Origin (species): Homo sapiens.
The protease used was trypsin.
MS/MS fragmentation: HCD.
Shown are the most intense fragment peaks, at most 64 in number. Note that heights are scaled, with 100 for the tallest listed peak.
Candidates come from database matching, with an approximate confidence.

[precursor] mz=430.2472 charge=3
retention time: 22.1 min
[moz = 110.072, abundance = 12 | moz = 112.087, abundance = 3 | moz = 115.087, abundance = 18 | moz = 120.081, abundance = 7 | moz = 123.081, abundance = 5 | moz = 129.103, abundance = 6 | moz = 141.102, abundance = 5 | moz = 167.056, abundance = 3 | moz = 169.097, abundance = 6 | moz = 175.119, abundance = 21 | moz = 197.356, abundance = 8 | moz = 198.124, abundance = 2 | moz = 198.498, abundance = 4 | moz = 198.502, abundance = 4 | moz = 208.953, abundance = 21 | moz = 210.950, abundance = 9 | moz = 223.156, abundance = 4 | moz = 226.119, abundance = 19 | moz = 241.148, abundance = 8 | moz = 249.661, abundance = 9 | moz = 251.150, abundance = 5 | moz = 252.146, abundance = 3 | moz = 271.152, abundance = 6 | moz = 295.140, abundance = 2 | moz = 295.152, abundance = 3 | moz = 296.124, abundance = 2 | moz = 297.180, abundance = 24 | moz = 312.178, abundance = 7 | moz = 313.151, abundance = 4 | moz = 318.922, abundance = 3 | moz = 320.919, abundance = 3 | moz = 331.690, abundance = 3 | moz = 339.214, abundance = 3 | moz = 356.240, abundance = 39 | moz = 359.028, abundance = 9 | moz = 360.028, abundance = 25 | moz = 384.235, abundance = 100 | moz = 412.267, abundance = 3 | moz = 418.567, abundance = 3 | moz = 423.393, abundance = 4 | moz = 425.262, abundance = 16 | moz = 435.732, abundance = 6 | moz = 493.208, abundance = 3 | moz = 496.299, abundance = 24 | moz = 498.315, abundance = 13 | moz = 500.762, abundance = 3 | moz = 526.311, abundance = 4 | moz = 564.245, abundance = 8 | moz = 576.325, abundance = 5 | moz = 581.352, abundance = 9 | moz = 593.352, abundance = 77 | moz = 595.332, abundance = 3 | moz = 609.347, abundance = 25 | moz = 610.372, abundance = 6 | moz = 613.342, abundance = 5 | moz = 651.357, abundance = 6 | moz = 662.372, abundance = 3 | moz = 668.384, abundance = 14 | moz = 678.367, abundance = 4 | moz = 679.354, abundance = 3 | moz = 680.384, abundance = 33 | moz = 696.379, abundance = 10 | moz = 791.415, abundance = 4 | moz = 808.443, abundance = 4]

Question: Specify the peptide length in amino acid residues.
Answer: 12 residues long.

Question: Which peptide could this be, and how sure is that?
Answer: RGGIPQSPALHR (99%)

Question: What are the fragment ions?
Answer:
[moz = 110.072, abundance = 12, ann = Imm-H | moz = 112.087, abundance = 3, ann = Imm-R-NH3 | moz = 115.087, abundance = 18, ann = ? | moz = 120.081, abundance = 7, ann = ? | moz = 123.081, abundance = 5, ann = ? | moz = 129.103, abundance = 6, ann = ? | moz = 141.102, abundance = 5, ann = int. PA-CO | moz = 167.056, abundance = 3, ann = ? | moz = 169.097, abundance = 6, ann = int. PA | moz = 175.119, abundance = 21, ann = y1 | moz = 197.356, abundance = 8, ann = ? | moz = 198.124, abundance = 2, ann = int. PQ-CO | moz = 198.498, abundance = 4, ann = ? | moz = 198.502, abundance = 4, ann = ? | moz = 208.953, abundance = 21, ann = ? | moz = 210.950, abundance = 9, ann = ? | moz = 223.156, abundance = 4, ann = int. LH-CO | moz = 226.119, abundance = 19, ann = int. PQ | moz = 241.148, abundance = 8, ann = b5++ | moz = 249.661, abundance = 9, ann = ? | moz = 251.150, abundance = 5, ann = int. LH | moz = 252.146, abundance = 3, ann = ? | moz = 271.152, abundance = 6, ann = b3 | moz = 295.140, abundance = 2, ann = int. PQS-H2O | moz = 295.152, abundance = 3, ann = y2-NH3 | moz = 296.124, abundance = 2, ann = ? | moz = 297.180, abundance = 24, ann = y5++ | moz = 312.178, abundance = 7, ann = y2 | moz = 313.151, abundance = 4, ann = int. PQS | moz = 318.922, abundance = 3, ann = ? | moz = 320.919, abundance = 3, ann = ? | moz = 331.690, abundance = 3, ann = y6-H2O++ | moz = 339.214, abundance = 3, ann = ? | moz = 356.240, abundance = 39, ann = a4 | moz = 359.028, abundance = 9, ann = ? | moz = 360.028, abundance = 25, ann = ? | moz = 384.235, abundance = 100, ann = b4 | moz = 412.267, abundance = 3, ann = ? | moz = 418.567, abundance = 3, ann = ? | moz = 423.393, abundance = 4, ann = ? | moz = 425.262, abundance = 16, ann = y3 | moz = 435.732, abundance = 6, ann = ? | moz = 493.208, abundance = 3, ann = ? | moz = 496.299, abundance = 24, ann = y4 | moz = 498.315, abundance = 13, ann = ? | moz = 500.762, abundance = 3, ann = ? | moz = 526.311, abundance = 4, ann = ? | moz = 564.245, abundance = 8, ann = ? | moz = 576.325, abundance = 5, ann = y5-NH3 | moz = 581.352, abundance = 9, ann = a6 | moz = 593.352, abundance = 77, ann = y5 | moz = 595.332, abundance = 3, ann = ? | moz = 609.347, abundance = 25, ann = b6 | moz = 610.372, abundance = 6, ann = ? | moz = 613.342, abundance = 5, ann = ? | moz = 651.357, abundance = 6, ann = ? | moz = 662.372, abundance = 3, ann = y6-H2O | moz = 668.384, abundance = 14, ann = a7 | moz = 678.367, abundance = 4, ann = b7-H2O | moz = 679.354, abundance = 3, ann = b7-NH3 | moz = 680.384, abundance = 33, ann = y6 | moz = 696.379, abundance = 10, ann = b7 | moz = 791.415, abundance = 4, ann = y7-NH3 | moz = 808.443, abundance = 4, ann = y7]

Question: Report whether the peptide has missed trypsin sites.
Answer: 1 found, after R1.